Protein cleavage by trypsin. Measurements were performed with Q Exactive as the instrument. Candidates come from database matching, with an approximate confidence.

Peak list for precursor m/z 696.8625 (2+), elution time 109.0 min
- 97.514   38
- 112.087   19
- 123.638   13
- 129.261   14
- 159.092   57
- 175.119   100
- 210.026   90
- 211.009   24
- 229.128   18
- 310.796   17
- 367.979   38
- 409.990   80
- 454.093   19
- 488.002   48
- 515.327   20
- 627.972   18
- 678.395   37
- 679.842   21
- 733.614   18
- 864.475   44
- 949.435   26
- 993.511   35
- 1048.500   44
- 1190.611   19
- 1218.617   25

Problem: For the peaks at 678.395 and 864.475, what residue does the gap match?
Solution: The distance between the peaks is 186.080, which fits the residue mass of tryptophan (W), 186.079.

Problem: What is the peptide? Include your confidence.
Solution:
#1 WGREWYAVVAR (secure)

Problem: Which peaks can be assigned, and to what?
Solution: immonium R-NH3 (112.087), immonium W (159.092), y1 (175.119), y2-NH3 (229.128), y5 (515.327), y6 (678.395), y7 (864.475), b7 (949.435), y8 (993.511), b8 (1048.500), a10 (1190.611), b10 (1218.617)